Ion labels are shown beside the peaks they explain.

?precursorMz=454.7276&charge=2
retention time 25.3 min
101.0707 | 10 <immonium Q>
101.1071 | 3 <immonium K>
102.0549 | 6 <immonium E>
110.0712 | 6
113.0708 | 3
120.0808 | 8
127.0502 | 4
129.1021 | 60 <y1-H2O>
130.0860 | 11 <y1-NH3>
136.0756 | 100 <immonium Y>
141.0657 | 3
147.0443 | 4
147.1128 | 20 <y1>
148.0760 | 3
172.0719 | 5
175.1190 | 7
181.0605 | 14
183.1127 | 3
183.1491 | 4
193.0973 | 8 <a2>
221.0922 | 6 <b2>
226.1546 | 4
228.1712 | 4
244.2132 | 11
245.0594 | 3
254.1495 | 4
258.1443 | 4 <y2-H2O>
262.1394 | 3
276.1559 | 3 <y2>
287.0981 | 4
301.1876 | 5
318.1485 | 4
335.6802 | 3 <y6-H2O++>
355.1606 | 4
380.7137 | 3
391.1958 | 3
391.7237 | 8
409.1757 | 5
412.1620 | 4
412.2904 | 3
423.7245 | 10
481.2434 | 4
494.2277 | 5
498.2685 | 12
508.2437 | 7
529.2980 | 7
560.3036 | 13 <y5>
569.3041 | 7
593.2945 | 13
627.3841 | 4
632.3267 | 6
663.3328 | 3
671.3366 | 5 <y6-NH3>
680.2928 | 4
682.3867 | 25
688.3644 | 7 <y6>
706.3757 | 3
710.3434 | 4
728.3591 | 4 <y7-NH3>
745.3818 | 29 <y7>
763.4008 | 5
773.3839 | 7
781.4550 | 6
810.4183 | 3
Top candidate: YGQGNLEK - 99%
Monoisotopic mass: 907.4399 Da | Mass error: +0.8 ppm | Share of listed intensity explained: 52% | Taxon: Entamoeba histolytica | Neutral mass: 907.441 Da

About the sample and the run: Material from Entamoeba histolytica HM-1:IMSS was analysed. Sample details: strain: HM-1:IMSS; material: trophozoites; genotype: HA-EhRacM overexpression; treatment: DSP crosslinking; medium: BIS medium; extract: anti-HA co-immunoprecipitation eluate. Proteins were digested with trypsin. The instrument used was Orbitrap Fusion Lumos.